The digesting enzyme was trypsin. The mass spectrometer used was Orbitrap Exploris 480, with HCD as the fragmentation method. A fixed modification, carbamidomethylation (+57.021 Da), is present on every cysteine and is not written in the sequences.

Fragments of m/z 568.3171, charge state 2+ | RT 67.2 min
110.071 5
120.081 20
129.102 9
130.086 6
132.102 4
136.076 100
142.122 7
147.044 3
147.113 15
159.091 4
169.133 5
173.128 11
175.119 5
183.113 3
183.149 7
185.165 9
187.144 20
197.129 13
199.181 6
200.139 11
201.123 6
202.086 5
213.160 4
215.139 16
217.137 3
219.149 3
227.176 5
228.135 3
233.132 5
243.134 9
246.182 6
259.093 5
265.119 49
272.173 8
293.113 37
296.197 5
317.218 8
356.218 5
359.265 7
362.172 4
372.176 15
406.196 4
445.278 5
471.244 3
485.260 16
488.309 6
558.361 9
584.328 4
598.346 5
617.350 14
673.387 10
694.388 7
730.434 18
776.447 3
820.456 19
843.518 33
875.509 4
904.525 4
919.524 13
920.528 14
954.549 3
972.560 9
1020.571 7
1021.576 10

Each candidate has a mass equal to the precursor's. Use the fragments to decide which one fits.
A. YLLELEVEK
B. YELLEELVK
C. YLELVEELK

Selected: B, YELLEELVK.

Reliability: 0.99
Ions assigned:
ion	m/z
y1	147.113
y2	246.182
y3	359.265
y4	488.309
y5	617.350
y6	730.434
y7	843.518
y8	972.560
b2	293.113
b3	406.196
y1-H2O	129.102
y1-NH3	130.086
y8-H2O	954.549
a2	265.119
internal LV-CO	185.165
internal LL-CO	199.181
internal LV	213.160
internal EL-CO	215.139
internal LL	227.176
internal EL	243.134
internal EE	259.093
internal ELL	356.218
internal LEE	372.176
internal EELV	471.244
internal ELLE	485.260
Y immonium	136.076